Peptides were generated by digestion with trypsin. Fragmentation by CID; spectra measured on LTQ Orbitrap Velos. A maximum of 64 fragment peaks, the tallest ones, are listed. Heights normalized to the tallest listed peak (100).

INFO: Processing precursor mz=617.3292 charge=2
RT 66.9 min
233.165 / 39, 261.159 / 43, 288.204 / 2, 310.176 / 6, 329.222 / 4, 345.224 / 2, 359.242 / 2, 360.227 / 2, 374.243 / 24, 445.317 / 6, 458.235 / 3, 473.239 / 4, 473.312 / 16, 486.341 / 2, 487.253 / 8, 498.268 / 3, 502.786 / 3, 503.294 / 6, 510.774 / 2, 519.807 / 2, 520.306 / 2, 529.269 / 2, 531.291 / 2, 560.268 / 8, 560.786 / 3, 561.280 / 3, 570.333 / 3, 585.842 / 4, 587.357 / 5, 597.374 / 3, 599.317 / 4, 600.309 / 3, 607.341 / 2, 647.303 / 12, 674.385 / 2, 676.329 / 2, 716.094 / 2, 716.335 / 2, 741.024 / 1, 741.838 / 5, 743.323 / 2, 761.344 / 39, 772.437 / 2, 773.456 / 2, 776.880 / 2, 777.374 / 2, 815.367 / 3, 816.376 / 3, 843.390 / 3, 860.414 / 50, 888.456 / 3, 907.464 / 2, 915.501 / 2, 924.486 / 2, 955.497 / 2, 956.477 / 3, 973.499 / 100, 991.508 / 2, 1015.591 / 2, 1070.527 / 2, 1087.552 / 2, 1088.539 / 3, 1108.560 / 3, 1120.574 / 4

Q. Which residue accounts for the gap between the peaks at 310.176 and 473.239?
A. They sit 163.063 apart, and that matches tyrosine (Y) (residue mass 163.063).

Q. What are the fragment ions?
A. y2 = 310.176, y3 = 473.239, y4 = 560.268, y5 = 647.303, y6 = 761.344, y7 = 860.414, y8 = 973.499, y8²⁺ = 487.253, y9 = 1120.574, y9²⁺ = 560.786, b2 = 261.159, b3 = 374.243, b4 = 473.312, b5 = 587.357, b6 = 674.385, b8 = 924.486, b9 = 1087.552, y7-NH3 = 843.390, y8-NH3 = 956.477, b5-NH3 = 570.333, b9-NH3 = 1070.527, a2 = 233.165, a4 = 445.317, int FIV = 360.227

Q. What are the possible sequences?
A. IFIVNSSYYK
Confidence: secure

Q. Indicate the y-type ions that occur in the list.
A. y2, y3, y4, y5, y6, y7, y8 and y9.